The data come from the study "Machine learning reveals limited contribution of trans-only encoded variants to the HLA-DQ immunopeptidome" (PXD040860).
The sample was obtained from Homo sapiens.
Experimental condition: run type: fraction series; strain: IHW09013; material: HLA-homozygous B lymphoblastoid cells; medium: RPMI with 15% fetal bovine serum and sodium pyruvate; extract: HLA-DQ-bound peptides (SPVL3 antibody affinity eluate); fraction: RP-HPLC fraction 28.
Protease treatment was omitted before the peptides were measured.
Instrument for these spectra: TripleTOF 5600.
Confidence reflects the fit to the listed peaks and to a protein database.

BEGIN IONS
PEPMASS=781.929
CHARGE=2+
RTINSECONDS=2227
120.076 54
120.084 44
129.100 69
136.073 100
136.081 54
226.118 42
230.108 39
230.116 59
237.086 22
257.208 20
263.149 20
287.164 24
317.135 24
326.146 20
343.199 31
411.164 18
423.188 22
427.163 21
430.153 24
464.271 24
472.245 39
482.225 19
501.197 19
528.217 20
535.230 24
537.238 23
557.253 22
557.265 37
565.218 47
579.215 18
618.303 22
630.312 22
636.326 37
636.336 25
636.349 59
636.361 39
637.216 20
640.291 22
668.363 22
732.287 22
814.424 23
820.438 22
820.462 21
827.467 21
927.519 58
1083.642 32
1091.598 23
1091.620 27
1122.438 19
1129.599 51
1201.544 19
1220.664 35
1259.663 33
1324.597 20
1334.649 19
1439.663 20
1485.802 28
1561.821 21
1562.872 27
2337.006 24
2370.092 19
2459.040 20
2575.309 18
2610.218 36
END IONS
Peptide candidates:
  TGALESAIAIATGKM[+15.9949]L - 99%
Modifications: oxidation on M15; Molecular formula: C67H119N17O23S; Explained intensity: 19%; Cleavages seen: 7 of 15; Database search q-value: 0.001; Protein's organism: Homo sapiens; Measured neutral mass: 1561.843 Da; Residues whose order the peaks leave open: T1-A3, S6-A7, A11-L16
Matched peaks:
- 230.116: b(3)
- 927.519: b(10)
- 472.245: b(5)
- 1220.664: y(12)
- 343.199: b(4)
- 1091.620: y(11)
- 1562.872: p
- 636.336: y(6)
- 814.424: b(9)
- 630.312: b(7)
- 820.462: y(8)